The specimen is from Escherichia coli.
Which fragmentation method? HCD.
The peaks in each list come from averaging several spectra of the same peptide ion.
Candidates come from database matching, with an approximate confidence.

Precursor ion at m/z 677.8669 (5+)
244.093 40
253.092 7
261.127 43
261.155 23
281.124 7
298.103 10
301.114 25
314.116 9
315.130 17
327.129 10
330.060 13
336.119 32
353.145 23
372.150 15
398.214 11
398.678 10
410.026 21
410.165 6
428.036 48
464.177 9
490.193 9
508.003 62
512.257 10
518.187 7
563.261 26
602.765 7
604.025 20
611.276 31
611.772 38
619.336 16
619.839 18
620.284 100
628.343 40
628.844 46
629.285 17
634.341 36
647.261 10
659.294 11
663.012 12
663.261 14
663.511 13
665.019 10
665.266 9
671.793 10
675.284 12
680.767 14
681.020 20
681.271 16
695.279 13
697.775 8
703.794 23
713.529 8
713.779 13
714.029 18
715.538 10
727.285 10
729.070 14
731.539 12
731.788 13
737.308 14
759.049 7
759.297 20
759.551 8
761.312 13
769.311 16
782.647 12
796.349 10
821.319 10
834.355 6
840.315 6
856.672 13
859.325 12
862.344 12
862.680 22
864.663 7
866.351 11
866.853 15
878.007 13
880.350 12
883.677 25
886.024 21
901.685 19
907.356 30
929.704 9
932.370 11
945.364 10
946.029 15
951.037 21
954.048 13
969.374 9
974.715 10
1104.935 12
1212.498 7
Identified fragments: y(3) +GGK 261.155 | y(4) +H 398.214 | y(5) +N 512.257 | y(6) +M[Oxidation] 659.294 | y(7) +H 796.349 | y(7)^2+ 398.678 | y(11) 1212.498 | y(12)^2+ +H 675.284 | y(13)^2+ +G 703.794 | y(14)^2+ +M 769.311 | y(16)^2+ +GH 866.351 | y(18)^3+ +MM 665.266 | y(20)^2+ +SQ 1104.935 | y(21)^3+ +H 782.647 | y(23)^3+ +MD 864.663 | y(24)^3+ +G 883.677 | y(25)^3+ +A 907.356 | y(26)^3+ +M 951.037 | y(27)^3+ +A 974.715 | b(3) +YGD 336.119 | b(4) +Q 464.177 | y(13)-CH4SO^2+ 671.793 | y(13)-NH3^2+ 695.279 | y(14)-CH4SO^2+ 737.308 | y(16)-CH4SO^2+ 834.355 | b(5)-NH3 518.187 | internal-GDQ 301.114 | internal-DQA 315.130 | internal-GDQA 372.150 | y(16)^2+ iso1 866.853
Likeliest peptide: YGDQAMAGMDHSQMMGHMGHGNMNHM[Oxidation]NHGGK
Confidence: confident, 98%
PTMs: oxidation on M26 | Calculated monoisotopic mass: 3384.2981 Da | Share of listed intensity explained: 27% | Organism: Escherichia coli | Residues whose order the peaks leave open: Y1-D3, M9-D10, S12-Q13, G16-H17, G21-N24, G29-K31